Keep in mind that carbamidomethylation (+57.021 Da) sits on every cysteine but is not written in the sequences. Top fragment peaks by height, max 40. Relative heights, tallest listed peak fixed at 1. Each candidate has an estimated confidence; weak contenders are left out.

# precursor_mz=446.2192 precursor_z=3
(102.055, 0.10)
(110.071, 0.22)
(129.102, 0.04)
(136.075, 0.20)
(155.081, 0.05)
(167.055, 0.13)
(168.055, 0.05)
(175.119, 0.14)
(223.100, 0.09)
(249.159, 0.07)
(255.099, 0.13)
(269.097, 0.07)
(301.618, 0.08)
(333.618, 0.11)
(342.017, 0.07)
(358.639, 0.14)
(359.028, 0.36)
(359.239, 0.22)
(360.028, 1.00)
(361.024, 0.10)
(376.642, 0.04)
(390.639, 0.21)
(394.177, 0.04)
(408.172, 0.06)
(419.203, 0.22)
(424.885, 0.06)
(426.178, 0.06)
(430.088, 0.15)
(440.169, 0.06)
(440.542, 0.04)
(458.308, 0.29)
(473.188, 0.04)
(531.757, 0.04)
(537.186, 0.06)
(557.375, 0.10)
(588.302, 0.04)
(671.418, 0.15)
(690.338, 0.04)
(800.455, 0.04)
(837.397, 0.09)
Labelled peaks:
175.119  y1
359.239  y3
458.308  y4
557.375  y5
671.418  y6
800.455  y7
537.186  b4
269.097  b4++
333.618  b5++
390.639  b6++
440.169  b7++
473.188  b4-CH4SO
424.885  precursor-CH4SO+++
440.542  precursor-NH3+++
102.055  immonium E
110.071  immonium H
First choice: HM[Oxidation]DHENVVAIR - 0.99
PTMs: oxidation on M2; Molecular formula: C55H89N19O18S; Calculated monoisotopic mass: 1335.6354 Da; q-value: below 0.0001; Protein match: Mitogen-activated protein kinase (AXG93_4773s1190, A0A176WLN0); Protein positions: 94-104; Observed mass: 1335.636 Da

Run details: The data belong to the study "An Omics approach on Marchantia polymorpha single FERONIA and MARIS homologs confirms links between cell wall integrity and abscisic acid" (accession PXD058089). Organism: Marchantia polymorpha. Recorded for this sample: run type: fraction series; material: thallus with rhizoids; pooled conditions: Tak-1, Tak-2, Mpfer-1, Mpmri-1; extract: strong cation exchange fractionation; fraction: SCX fraction 8. The proteins had been digested by trypsin. Spectra were recorded on Q Exactive Plus using HCD fragmentation.